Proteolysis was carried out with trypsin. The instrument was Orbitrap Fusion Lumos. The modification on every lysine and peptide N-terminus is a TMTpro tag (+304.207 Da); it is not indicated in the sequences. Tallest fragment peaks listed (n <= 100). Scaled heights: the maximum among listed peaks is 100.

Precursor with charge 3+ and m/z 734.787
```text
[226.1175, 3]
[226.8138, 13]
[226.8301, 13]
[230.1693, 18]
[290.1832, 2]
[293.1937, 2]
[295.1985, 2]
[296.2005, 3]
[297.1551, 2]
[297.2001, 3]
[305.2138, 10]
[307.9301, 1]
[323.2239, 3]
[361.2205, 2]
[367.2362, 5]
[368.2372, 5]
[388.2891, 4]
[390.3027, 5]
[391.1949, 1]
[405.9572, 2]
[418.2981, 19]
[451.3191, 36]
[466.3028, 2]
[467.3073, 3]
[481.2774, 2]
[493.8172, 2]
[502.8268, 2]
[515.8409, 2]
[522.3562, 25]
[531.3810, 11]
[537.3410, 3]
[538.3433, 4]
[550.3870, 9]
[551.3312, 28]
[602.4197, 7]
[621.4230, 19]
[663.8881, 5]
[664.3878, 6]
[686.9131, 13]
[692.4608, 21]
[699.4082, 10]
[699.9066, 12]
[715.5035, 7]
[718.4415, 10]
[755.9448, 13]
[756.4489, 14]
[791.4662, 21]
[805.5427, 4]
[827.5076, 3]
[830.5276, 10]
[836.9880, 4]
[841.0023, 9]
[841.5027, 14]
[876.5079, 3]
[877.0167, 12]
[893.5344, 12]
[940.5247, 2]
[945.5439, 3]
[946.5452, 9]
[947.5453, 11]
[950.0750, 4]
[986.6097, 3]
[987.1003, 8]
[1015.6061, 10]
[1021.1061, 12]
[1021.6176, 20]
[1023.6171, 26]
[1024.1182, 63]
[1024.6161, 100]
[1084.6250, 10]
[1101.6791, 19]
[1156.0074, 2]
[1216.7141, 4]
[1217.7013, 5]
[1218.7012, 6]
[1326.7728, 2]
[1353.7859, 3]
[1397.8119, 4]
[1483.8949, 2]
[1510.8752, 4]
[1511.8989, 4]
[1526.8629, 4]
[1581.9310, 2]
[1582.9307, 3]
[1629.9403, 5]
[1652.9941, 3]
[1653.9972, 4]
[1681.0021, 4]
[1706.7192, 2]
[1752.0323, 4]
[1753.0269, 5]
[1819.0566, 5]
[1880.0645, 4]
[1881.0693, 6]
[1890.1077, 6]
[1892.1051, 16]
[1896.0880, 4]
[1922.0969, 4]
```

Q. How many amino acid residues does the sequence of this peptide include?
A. The peptide is 15 residues long.

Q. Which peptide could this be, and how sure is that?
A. {"LLAIDRDPQAIAVAK": "near certain, 99%"}

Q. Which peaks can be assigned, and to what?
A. 451.3191 = y1 +K, 522.3562 = y2 +A, 621.4230 = y3 +V, 692.4608 = y4 +A, 805.5427 = y5 +I, 502.8268 = y7(2+) +QA, 1216.7141 = y9 +DP, 686.9131 = y10(2+) +R, 418.2981 = b1 +L, 531.3810 = b2 +L, 602.4197 = b3 +A, 715.5035 = b4 +I, 830.5276 = b5 +D, 493.8172 = b6(2+) +R, 551.3312 = b7(2+) +D, 1326.7728 = b9 +PQ, 663.8881 = b9(2+), 1397.8119 = b10 +A, 699.4082 = b10(2+), 1510.8752 = b11 +I, 755.9448 = b11(2+), 1581.9310 = b12 +A, 791.4662 = b12(2+), 1681.0021 = b13 +V, 841.0023 = b13(2+), 1752.0323 = b14 +A, 876.5079 = b14(2+), 1582.9307 = y12-H2O, 1084.6250 = b7-NH3, 390.3027 = a1, 1652.9941 = a13, 1101.6791 = precursor(2+), 297.1551 = int(PQA), 481.2774 = int(PQAIA), 305.2138 = tag ion, 664.3878 = b9(2+)+i, 699.9066 = b10(2+)+i, 756.4489 = b11(2+)+i, 841.5027 = b13(2+)+i, 1653.9972 = a13+i, 1753.0269 = b14+i